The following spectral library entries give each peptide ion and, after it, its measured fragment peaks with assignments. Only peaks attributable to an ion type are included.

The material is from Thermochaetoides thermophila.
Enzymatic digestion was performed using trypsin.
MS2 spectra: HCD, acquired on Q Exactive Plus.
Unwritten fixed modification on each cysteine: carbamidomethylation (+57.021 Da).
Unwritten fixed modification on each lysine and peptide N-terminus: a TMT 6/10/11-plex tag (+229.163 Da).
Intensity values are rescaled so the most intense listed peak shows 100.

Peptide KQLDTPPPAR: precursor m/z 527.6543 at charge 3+
158.092 [5] "y1-17", 175.119 [43] "y1", 230.170 [32] "whole tag", 269.160 [4] "y5(2+)", 294.216 [8] "b1(2+)", 358.246 [12] "b2(2+)", 363.202 [4] "int. PPPA", 414.788 [8] "b3(2+)", 423.234 [7] "y4-17", 440.261 [8] "y4"
472.301 [100] "b4(2+)", 520.286 [6] "y5-17", 521.650 [48] "p-18(3+)", 522.826 [72] "b5(2+)", 537.313 [35] "y5", 562.347 [6] "b6-18(2+)", 571.352 [13] "b6(2+)", 619.877 [7] "b7(2+)", 638.361 [57] "y6", 703.919 [21] "b9(2+)"
753.389 [14] "y7", 866.470 [8] "y8", 943.602 [6] "b4", 994.532 [7] "y9", 1044.643 [7] "b5"
Reliability: confident, 99%

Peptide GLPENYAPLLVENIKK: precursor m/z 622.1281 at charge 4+
136.075 [49] "Imm-Y", 183.149 [9] "int. LP-28", 211.144 [11] "int. LP", 230.170 [11] "whole tag", 324.227 [5] "int. PLL", 341.145 [3] "int. PEN", 367.269 [3] "y2(2+)", 376.275 [16] "y1", 400.275 [20] "b2", 480.833 [9] "y4(2+)"
504.668 [4] "y9(3+)", 505.002 [4] "y9(3+) isotope", 545.355 [18] "y5(2+)", 586.375 [3] "y6-17(2+)", 594.888 [29] "y6(2+)", 626.370 [19] "b4", 651.430 [32] "y7(2+)", 707.973 [13] "y8(2+)", 712.418 [3] "a5", 733.535 [3] "y2"
740.413 [73] "b5", 747.989 [4] "y9-17(2+)", 756.499 [100] "y9(2+)", 792.018 [8] "y10(2+)", 875.482 [5] "a6", 903.476 [13] "b6", 974.513 [16] "b7", 1089.701 [4] "y5", 1188.770 [3] "y6"
Reliability: confident, 99%

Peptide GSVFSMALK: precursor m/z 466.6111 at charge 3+
104.053 [34] "Imm-M", 120.080 [40] "Imm-F", 191.084 [5] "int. SM-28", 219.079 [4] "int. SM", 230.169 [20] "whole tag", 374.222 [13] "b2", 376.274 [100] "y1", 445.296 [16] "a3", 473.291 [54] "b3", 489.358 [83] "y2"
560.395 [65] "y3", 592.364 [8] "a4", 602.349 [7] "b4-18", 620.359 [46] "b4", 679.396 [13] "a5", 689.380 [48] "b5-18", 707.391 [79] "b5", 778.466 [9] "y5", 810.435 [6] "a6", 820.420 [5] "b6-18"
838.432 [18] "b6", 909.471 [10] "b7"
Reliability: confident, 99%

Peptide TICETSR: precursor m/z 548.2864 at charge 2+
112.087 [14] "Imm-R-17", 133.043 [6] "Imm-C(cam)", 158.092 [25] "y1-17", 175.119 [72] "y1", 189.087 [5] "int. TS", 230.170 [61] "whole tag", 245.124 [34] "y2-17", 262.151 [9] "y2", 303.222 [12] "a1", 331.217 [28] "b1"
346.171 [12] "y3-17", 363.198 [50] "y3", 416.305 [8] "a2", 444.301 [41] "b2", 492.240 [6] "y4", 539.282 [74] "p-18(2+)", 576.336 [7] "a3", 604.332 [38] "b3", 635.243 [5] "y5-17", 652.271 [30] "y5"
705.380 [26] "a4", 733.375 [100] "b4", 765.355 [41] "y6", 806.426 [17] "a5", 816.414 [13] "b5-18", 834.422 [60] "b5", 903.445 [11] "b6-18", 921.452 [36] "b6"
Reliability: confident, 99%

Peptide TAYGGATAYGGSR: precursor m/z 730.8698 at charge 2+
175.119 [13] "y1", 230.170 [100] "whole tag", 302.146 [9] "y3-17", 303.223 [9] "a1", 331.217 [19] "b1", 359.166 [11] "y4-17", 402.255 [17] "b2", 565.319 [15] "b3", 721.864 [23] "p-18(2+)", 750.401 [15] "b6"
851.446 [10] "b7", 896.419 [22] "y10", 922.484 [15] "b8", 1059.483 [28] "y11", 1130.521 [36] "y12", 1199.591 [8] "b11", 1286.607 [11] "b12"
Reliability: confident, 99%